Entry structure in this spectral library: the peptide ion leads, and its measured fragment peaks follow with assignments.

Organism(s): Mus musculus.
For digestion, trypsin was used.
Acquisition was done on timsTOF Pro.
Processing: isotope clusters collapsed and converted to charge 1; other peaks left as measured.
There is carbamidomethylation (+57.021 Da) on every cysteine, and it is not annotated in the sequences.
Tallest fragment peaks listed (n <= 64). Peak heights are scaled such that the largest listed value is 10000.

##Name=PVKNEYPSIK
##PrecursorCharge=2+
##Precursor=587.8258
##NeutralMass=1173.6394
212.101 / 476
255.146 / 516
347.226 / 825 <y3>
389.143 / 623 <int NEY-H2O>
406.687 / 528
407.153 / 1249 <int NEY>
423.249 / 508
426.269 / 1785 <y4-H2O>
444.280 / 9346 <y4>
471.202 / 556
481.250 / 1191 <y8-NH3^2+>
489.770 / 2103 <y8^2+>
490.259 / 680
491.220 / 477
501.169 / 490
503.760 / 617
518.236 / 791
535.253 / 1087 <int KNEY>
546.224 / 520
551.283 / 887 <b5-NH3>
552.770 / 493
566.771 / 603
568.304 / 1024 <b5>
570.310 / 597
573.343 / 534
604.314 / 616
607.341 / 3630 <y5>
630.293 / 977
633.322 / 840
675.216 / 1086
701.318 / 4690
703.366 / 821
704.335 / 663
714.354 / 1164 <b6-NH3>
719.331 / 1127
720.347 / 933
731.368 / 1967 <b6>
736.390 / 1052 <y6>
772.382 / 892
786.417 / 632
790.266 / 825
798.382 / 477
800.438 / 544
805.427 / 675
820.411 / 804
832.414 / 862 <y7-H2O>
833.406 / 1117 <y7-NH3>
850.428 / 6392 <y7>
861.385 / 1396
897.439 / 676 <b8-H2O>
905.408 / 1179
915.461 / 1099 <b8>
936.506 / 468
963.511 / 732
976.452 / 1527
978.527 / 10000 <y8>
1012.523 / 544
1029.547 / 632
1041.537 / 600
1077.464 / 892
1077.589 / 3809 <y9>
1079.589 / 569
1133.507 / 1654
1174.644 / 5273 <parent>
Posterior probability: 99%